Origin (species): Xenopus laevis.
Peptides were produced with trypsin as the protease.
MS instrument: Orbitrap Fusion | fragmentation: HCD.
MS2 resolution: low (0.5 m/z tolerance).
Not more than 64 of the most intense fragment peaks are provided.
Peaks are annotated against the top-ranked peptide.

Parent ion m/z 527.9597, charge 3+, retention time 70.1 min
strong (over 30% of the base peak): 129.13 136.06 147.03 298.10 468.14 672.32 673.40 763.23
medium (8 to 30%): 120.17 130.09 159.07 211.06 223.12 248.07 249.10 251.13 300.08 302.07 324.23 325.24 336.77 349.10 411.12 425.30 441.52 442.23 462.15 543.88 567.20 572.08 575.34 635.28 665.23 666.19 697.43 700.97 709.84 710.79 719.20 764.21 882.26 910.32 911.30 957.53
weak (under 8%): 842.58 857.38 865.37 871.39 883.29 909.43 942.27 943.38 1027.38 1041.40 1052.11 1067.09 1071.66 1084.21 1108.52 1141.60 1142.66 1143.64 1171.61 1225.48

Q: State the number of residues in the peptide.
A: Residues: 13.

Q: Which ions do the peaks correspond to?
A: y1 +K at 147.03; y2 +T at 248.07; y3 +T at 349.10; y4 +L at 462.15; y5 +L at 575.34; y6 +P at 672.32; y6 2+ at 336.77; y11 2+ at 666.19; b2 +YS at 251.13; b5 +LRD at 635.28; b6 +Q at 763.23; b7 +F at 910.32; y1-H2O at 129.13; y12-H2O 2+ at 700.97; imm Y at 136.06; b6 13C at 764.21

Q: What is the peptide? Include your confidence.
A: YSLRDQFPLLTTK - secure, 99%

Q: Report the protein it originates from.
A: Thymidylate synthase (tyms.L, A1L2V6), residues 61 to 73.

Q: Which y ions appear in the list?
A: y1, y2, y3, y4, y5, y6 and y11.